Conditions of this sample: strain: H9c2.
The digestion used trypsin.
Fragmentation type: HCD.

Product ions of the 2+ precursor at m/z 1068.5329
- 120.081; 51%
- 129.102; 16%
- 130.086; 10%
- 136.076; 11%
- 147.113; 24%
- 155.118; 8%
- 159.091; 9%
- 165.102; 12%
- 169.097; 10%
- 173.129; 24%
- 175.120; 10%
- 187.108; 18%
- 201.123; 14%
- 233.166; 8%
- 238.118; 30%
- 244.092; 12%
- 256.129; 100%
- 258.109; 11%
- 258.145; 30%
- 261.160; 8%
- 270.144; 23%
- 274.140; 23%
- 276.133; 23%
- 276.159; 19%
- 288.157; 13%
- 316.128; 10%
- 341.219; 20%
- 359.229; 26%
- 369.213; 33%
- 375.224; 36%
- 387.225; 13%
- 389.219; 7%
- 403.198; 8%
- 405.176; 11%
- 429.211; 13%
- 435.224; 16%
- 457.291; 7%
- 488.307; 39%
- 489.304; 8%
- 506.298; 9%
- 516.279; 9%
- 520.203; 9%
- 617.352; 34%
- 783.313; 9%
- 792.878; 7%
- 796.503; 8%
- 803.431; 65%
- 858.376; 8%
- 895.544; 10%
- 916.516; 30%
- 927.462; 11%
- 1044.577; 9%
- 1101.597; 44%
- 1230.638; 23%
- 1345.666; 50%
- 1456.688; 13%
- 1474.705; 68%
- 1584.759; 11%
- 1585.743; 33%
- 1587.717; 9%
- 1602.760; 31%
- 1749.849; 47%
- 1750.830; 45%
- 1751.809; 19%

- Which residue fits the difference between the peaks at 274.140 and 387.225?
  The spacing of 113.085 matches leucine or isoleucine (L/I), whose residue mass is 113.084.

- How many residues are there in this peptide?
  The peptide has 18 residues.

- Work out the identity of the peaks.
  y1 +K 147.113; y2 +E 276.159; y3 +V 375.224; y4 +L 488.307; y5 +E 617.352; y6 +W 803.431; y7 +I 916.516; y8 +Q 1044.577; y9 +G 1101.597; y10 +E 1230.638; y11 +D 1345.666; y12 +E 1474.705; y13 +Q 1602.760; y14 +F 1749.849; b2 +VS 187.108; b3 +S 274.140; b4 +I 387.225; y1-H2O 129.102; y1-NH3 130.086; y2-H2O 258.145; y12-H2O 1456.688; y13-H2O 1584.759; y13-NH3 1585.743; y13-H2O(2+) 792.878; b2-H2O 169.097; b3-H2O 256.129; b4-H2O 369.213; b5-H2O 516.279; a4 359.229; internal SI-CO 173.129; internal SI 201.123; internal IF-CO 233.166; internal QE 258.109; internal IF 261.160; internal SSI-H2O 270.144; internal FQ 276.133; internal SSI 288.157; internal WE 316.128; internal IFQ 389.219; internal FQE 405.176; internal IWE 429.211; internal SSIF 435.224; internal FQED 520.203; immonium F 120.081; immonium W 159.091

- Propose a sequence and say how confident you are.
  VSSIFQEDEGQIWELVEK, probability 99%

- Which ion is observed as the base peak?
  m/z 256.129 = b3-H2O; the first 3 residues (VSS), charge 1+ after loss of water.

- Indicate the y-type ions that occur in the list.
  y1, y2, y3, y4, y5, y6, y7, y8, y9, y10, y11, y12, y13 and y14.